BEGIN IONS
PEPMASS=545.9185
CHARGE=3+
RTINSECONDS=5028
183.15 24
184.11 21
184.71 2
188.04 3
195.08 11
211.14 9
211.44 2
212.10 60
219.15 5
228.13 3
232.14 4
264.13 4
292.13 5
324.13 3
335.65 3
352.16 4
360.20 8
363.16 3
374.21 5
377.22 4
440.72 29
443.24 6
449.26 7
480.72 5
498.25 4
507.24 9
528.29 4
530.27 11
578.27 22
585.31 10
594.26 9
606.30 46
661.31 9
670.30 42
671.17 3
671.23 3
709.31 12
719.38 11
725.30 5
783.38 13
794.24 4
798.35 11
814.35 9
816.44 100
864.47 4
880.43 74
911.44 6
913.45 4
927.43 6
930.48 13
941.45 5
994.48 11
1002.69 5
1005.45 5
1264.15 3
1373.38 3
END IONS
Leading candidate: GMSHITGGGLM[Oxidation]GNTMR (tentative) or GM[Oxidation]SHITGGGLMGNTMR (doubtful)
Same sequence; the site is what is uncertain.
Precursor neutral mass: 1634.734 Da
Peak identities, taking the likeliest candidate:
- y5, 578.27
- y6 +M[Oxidation], 725.30
- y6^2, 363.16
- b9, 798.35
- b10 +L, 911.44
- y6-CH4SO, 661.31
- b11-CH4SO, 994.48

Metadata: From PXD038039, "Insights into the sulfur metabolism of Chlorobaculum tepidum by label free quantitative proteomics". Species of origin: Chlorobaculum tepidum TLS. Proteins were proteolysed with trypsin. The spectra were recorded with HCD fragmentation.